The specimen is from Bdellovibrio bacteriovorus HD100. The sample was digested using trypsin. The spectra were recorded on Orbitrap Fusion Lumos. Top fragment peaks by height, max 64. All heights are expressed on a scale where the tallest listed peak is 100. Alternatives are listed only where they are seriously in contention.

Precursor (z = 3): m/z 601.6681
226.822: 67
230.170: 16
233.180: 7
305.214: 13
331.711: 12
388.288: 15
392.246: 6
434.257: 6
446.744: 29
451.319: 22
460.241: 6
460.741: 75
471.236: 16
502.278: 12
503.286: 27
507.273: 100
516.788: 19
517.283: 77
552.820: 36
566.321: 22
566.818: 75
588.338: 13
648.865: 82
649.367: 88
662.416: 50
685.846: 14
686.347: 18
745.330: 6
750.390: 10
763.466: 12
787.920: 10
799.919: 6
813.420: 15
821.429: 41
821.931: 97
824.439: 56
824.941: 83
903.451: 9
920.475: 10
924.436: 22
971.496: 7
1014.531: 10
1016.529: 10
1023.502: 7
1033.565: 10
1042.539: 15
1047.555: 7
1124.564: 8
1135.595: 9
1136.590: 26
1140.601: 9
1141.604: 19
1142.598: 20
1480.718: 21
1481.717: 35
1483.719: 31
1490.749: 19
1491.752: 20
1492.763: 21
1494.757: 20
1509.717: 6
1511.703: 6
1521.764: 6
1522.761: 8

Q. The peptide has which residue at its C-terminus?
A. That is lysine (K).

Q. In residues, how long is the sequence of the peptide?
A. 10 residues in total.

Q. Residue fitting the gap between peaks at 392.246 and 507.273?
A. A gap of 115.027 fits aspartate (D), residue mass 115.027.

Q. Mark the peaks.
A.
451.319,y1 +K[TMTpro]
662.416,y3 +PN
331.711,y3++
763.466,y4 +T
648.865,y8++
392.246,b1 +[TMTpro]-S
507.273,b2 +D
471.236,b5++ +YRD
924.436,b5-NH3
1023.502,b6-NH3
305.214,whole tag
649.367,y8++ isotope

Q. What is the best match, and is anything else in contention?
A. [TMTpro]-SDYRDVTPNK[TMTpro] (0.99)

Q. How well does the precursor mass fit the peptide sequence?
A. Error in ppm: +0.3 (calculated m/z 601.6679).